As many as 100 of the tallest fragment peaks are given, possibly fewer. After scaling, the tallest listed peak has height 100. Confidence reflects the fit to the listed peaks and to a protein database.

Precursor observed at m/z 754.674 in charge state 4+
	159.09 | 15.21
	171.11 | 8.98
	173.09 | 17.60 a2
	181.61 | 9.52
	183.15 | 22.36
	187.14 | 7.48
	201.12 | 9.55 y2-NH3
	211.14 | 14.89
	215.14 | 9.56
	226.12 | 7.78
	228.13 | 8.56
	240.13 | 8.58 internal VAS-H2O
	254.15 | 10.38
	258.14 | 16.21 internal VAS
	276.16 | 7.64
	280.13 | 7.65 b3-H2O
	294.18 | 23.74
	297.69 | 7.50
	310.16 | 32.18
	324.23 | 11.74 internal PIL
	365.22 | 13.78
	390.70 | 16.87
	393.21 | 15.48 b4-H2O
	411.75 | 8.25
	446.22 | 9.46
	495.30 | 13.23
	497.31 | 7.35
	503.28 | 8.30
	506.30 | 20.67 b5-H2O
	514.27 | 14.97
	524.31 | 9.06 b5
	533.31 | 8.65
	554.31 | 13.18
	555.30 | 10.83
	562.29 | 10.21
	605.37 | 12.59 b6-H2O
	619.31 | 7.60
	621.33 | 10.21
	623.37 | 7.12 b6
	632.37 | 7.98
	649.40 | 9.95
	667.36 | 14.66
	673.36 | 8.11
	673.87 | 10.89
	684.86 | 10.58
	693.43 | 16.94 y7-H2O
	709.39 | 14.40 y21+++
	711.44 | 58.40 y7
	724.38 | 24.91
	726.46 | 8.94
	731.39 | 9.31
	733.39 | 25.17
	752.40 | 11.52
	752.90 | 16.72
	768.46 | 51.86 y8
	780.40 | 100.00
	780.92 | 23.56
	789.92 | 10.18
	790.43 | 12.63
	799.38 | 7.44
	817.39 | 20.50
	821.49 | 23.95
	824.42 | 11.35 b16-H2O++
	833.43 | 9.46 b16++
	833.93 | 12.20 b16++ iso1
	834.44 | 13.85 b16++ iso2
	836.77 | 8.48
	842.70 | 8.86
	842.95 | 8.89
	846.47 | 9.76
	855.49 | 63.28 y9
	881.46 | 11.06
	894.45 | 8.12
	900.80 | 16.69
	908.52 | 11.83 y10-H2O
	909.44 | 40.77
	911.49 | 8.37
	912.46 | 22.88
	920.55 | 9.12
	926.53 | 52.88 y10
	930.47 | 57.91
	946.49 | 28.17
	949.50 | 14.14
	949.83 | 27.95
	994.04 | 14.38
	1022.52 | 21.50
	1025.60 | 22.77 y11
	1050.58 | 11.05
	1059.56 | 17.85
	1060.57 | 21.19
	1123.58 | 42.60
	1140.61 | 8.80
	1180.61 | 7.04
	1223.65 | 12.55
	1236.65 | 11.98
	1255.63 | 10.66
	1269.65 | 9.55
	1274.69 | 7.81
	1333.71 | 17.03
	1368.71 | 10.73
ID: EAPILVVAPHSSYVDSILVVASGPPSIVAK
Chance of being right: 0.90
Competing matches: none close
Modifications: none; Elemental formula: C139H227N33O41; Calculated mass: 3014.6692 Da; Matched intensity: 28%; Bond coverage: 9 of 29; Protein's organism: Drosophila melanogaster

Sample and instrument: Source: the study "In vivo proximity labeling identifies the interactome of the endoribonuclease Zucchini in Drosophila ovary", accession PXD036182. Sample: Drosophila melanogaster. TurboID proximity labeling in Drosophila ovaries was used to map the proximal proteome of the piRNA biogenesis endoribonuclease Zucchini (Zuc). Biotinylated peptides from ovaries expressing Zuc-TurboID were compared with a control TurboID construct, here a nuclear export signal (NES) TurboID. Conditions of this sample: material: ovary; genotype: transgenic Zucchini-TurboID; treatment: bait: Zucchini-TurboID; extract: streptavidin-enriched biotinylated peptides. Enzyme: trypsin. Mass spectrometer: Orbitrap Eclipse. Fragmentation method: HCD.